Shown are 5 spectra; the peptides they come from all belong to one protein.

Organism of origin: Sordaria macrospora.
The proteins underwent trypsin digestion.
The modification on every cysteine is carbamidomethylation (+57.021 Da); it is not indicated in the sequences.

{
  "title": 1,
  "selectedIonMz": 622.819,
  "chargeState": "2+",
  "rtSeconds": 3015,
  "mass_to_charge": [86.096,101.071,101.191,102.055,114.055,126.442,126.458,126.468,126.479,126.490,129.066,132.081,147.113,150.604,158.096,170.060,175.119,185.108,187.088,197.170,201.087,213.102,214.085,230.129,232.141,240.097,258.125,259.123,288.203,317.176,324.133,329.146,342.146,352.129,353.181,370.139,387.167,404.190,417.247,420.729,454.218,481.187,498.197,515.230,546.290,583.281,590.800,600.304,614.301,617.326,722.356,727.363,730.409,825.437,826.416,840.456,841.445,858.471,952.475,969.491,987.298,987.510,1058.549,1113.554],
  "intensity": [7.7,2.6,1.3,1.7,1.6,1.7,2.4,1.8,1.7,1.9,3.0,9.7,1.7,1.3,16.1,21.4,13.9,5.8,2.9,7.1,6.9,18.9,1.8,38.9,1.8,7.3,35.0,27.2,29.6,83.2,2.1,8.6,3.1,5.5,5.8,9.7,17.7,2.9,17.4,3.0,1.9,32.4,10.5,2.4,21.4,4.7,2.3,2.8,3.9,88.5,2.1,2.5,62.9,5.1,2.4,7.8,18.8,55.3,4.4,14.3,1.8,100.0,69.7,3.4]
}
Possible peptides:
1. WAEQLAEEIR (prob. 99%)
Ion assignments:
175.119: y1
288.203: y2
417.247: y3
546.290: y4
617.326: y5
730.409: y6
858.471: y7
987.510: y8
1058.549: y9
258.125: b2
387.167: b3
515.230: b4
600.304: y5-NH3
840.456: y7-H2O
841.445: y7-NH3
420.729: y7-H2O²⁺
498.197: b4-NH3
230.129: a2
614.301: parent-NH3²⁺
201.087: AE internal
329.146: AEQ internal
86.096: immonium L/I
101.071: immonium Q
102.055: immonium E

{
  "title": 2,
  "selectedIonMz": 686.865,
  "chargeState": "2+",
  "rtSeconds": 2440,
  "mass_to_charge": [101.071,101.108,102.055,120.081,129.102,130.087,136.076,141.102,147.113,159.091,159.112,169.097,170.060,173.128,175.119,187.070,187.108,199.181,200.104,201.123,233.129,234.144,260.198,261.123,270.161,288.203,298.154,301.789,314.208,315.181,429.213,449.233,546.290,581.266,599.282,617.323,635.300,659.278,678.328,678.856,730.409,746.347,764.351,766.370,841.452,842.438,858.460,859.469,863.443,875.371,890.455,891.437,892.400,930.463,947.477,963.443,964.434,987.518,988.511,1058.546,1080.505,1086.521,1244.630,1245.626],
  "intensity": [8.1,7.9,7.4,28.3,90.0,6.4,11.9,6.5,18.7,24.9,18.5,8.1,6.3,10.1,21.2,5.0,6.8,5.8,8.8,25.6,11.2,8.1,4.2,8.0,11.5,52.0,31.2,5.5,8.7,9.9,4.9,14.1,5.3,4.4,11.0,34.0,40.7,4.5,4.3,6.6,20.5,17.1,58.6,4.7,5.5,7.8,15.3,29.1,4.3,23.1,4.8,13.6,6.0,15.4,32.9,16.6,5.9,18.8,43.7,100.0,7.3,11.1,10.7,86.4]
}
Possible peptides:
1. KWAEQLAEEIR (prob. 99%)
Ion assignments:
175.119: y1
288.203: y2
546.290: y4
617.323: y5
730.409: y6
858.460: y7
987.518: y8
1058.546: y9
1244.630: y10
315.181: b2
841.452: y7-NH3
298.154: b2-NH3
101.108: a1
101.071: immonium Q
102.055: immonium E
159.091: immonium W

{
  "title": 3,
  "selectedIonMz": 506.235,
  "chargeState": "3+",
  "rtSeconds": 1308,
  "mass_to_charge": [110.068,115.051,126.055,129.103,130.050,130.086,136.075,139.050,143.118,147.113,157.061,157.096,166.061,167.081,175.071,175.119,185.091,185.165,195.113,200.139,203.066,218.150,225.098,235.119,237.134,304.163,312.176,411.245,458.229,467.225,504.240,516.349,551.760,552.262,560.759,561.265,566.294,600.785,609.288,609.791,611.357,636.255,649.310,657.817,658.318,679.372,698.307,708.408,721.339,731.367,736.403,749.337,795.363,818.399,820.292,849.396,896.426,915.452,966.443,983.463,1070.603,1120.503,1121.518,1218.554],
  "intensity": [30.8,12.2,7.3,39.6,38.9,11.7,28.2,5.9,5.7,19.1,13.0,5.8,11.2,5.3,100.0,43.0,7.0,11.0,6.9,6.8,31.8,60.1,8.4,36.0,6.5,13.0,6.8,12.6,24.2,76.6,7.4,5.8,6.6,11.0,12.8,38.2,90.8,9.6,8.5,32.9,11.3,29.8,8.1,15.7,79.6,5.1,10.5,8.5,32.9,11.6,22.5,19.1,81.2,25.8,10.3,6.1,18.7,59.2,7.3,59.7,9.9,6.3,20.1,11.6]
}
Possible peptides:
1. DSPPHSCGIVYER (prob. 99%)
Ion assignments:
175.119: y1
304.163: y2
467.225: y3
566.294: y4
679.372: y5
736.403: y6
896.426: y7
983.463: y8
1120.503: y9
560.759: y9²⁺
609.288: y10²⁺
657.817: y11²⁺
203.066: b2
966.443: y8-NH3
551.760: y9-H2O²⁺
552.262: y9-NH3²⁺
600.785: y10-NH3²⁺
649.310: y11-NH3²⁺
820.292: b8-H2O
175.071: a2
636.255: PPHSCG internal
136.075: immonium Y

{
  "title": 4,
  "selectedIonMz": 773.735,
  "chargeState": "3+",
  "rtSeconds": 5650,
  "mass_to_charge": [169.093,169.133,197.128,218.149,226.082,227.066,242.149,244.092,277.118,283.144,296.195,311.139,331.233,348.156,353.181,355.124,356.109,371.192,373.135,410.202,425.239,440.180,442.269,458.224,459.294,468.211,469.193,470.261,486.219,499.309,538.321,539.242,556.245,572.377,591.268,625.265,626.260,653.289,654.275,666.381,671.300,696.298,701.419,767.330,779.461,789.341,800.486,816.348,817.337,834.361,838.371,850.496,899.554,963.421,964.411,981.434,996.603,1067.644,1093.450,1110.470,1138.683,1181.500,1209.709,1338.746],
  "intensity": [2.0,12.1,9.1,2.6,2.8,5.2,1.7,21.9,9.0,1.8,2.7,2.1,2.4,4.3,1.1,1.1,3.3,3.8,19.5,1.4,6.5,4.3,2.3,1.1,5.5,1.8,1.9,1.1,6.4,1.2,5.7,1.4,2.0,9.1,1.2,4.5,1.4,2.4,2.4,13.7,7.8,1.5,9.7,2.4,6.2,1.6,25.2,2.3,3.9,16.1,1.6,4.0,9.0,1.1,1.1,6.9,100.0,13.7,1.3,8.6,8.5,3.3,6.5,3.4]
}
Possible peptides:
1. DQELGGAYFEAAAPVVELQIAK (prob. 99%)
Ion assignments:
218.149: y2
331.233: y3
459.294: y4
572.377: y5
701.419: y6
800.486: y7
899.554: y8
996.603: y9
1067.644: y10
1138.683: y11
1209.709: y12
1338.746: y13
244.092: b2
373.135: b3
486.219: b4
671.300: b7
834.361: b8
981.434: b9
1110.470: b10
1181.500: b11
442.269: y4-NH3
226.082: b2-H2O
227.066: b2-NH3
355.124: b3-H2O
356.109: b3-NH3
468.211: b4-H2O
469.193: b4-NH3
653.289: b7-H2O
654.275: b7-NH3
816.348: b8-H2O
817.337: b8-NH3
963.421: b9-H2O
964.411: b9-NH3
1093.450: b10-NH3
458.224: a4
169.133: PV-CO internal
197.128: PV internal
242.149: LQ internal
277.118: FE internal
283.144: YF-CO internal
296.195: PVV internal
311.139: YF internal
348.156: FEA internal
353.181: QEL-H2O internal
371.192: QEL internal
425.239: PVVE internal
440.180: YFE internal
470.261: VELQ internal
538.321: PVVEL internal
666.381: PVVELQ internal

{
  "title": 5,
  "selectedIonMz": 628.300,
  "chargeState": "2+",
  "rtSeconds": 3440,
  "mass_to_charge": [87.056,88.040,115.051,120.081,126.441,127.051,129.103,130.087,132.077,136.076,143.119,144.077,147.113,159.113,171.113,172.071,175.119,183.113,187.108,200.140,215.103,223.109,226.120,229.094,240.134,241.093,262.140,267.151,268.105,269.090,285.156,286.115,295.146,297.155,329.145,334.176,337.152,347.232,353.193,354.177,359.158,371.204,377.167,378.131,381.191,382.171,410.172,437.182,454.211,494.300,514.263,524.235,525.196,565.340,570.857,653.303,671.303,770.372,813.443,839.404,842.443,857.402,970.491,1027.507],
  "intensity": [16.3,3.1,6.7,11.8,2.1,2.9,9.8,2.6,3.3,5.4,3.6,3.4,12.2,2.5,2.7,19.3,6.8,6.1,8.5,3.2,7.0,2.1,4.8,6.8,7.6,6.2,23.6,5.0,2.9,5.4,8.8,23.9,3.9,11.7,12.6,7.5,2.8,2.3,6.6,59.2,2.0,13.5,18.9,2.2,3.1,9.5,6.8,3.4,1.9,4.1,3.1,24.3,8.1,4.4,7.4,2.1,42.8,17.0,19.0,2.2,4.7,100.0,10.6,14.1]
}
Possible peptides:
1. GGNGISVFFDDK (prob. 99%)
Ion assignments:
147.113: y1
262.140: y2
377.167: y3
524.235: y4
671.303: y5
770.372: y6
857.402: y7
970.491: y8
1027.507: y9
514.263: y9²⁺
115.051: b2
229.094: b3
286.115: b4
129.103: y1-H2O
130.087: y1-NH3
359.158: y3-H2O
839.404: y7-H2O
268.105: b4-H2O
269.090: b4-NH3
381.191: b5-H2O
382.171: b5-NH3
87.056: a2
143.119: GI-CO internal
159.113: SV-CO internal
171.113: GI internal
187.108: SV internal
267.151: FF-CO internal
295.146: FF internal
334.176: SVF internal
378.131: FDD internal
410.172: FFD internal
525.196: FFDD internal
88.040: immonium D
120.081: immonium F
Likely also present: NGLENYAFSLK [z=2] - b2 172.071, b3 285.156, y3 347.232, y4 494.300, y7 842.443

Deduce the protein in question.
Nuclease S1 (SMACR_01596, A0A8S8ZWP7).

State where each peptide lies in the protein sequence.
DSPPHSCGIVYER (86-98), GGNGISVFFDDK (153-164), KWAEQLAEEIR (198-208), WAEQLAEEIR (199-208), DQELGGAYFEAAAPVVELQIAK (257-278).

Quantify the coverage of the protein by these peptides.
58 of its 336 residues (17%).